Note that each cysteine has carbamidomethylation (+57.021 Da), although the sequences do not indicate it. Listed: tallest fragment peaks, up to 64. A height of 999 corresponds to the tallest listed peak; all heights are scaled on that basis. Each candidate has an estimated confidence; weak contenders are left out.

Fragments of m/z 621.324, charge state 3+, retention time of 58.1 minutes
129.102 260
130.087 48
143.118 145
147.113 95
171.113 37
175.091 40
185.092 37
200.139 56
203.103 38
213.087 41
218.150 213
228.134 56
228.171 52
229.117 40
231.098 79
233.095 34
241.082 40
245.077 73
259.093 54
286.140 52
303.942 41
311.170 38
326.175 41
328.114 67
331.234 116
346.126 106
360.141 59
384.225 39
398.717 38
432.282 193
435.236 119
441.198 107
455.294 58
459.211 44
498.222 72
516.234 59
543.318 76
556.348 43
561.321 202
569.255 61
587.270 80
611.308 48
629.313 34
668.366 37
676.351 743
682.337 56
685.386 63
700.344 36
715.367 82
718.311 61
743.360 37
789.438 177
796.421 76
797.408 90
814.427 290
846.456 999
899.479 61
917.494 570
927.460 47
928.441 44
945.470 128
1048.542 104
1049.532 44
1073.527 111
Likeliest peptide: VKNLTEEMAGLDETIAK - 0.99
Modifications: none
Theoretical neutral mass: 1860.9503 Da
Bonds covered: 14 of 16
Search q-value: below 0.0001
Measured neutral mass: 1860.950 Da
Peak assignments:
| m/z | ion |
|---|---|
| 147.113 | y1 +K |
| 218.150 | y2 +A |
| 331.234 | y3 +I |
| 432.282 | y4 +T |
| 561.321 | y5 +E |
| 676.351 | y6 +D |
| 789.438 | y7 +L |
| 846.456 | y8 +G |
| 917.494 | y9 +A |
| 1048.542 | y10 +M |
| 228.171 | b2 +VK |
| 455.294 | b4 +NL |
| 556.348 | b5 +T |
| 685.386 | b6 +E |
| 814.427 | b7 +E |
| 945.470 | b8 +M |
| 1073.527 | b10 +AG |
| 129.102 | y1-H2O |
| 130.087 | y1-NH3 |
| 200.139 | y2-H2O |
| 543.318 | y5-H2O |
| 899.479 | y9-H2O |
| 668.366 | b6-NH3 |
| 796.421 | b7-H2O |
| 797.408 | b7-NH3 |
| 398.717 | b7-H2O 2+ |
| 927.460 | b8-H2O |
| 928.441 | b8-NH3 |
| 143.118 | GL-CO internal |
| 171.113 | GL internal |
| 203.103 | TE-CO internal |
| 213.087 | TE-H2O internal |
| 228.134 | NL internal |
| 229.117 | LD internal |
| 231.098 | TE internal |
| 241.082 | EE-H2O internal |
| 245.077 | DE internal |
| 259.093 | EE internal |
| 286.140 | GLD internal |
| 328.114 | DET-H2O internal |
| 346.126 | DET internal |
| 360.141 | TEE internal |
| 459.211 | LDET internal |

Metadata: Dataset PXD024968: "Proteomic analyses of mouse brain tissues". Origin (species): Mus musculus. Digest: trypsin. Fragmentation by HCD; spectra measured on Q Exactive HF.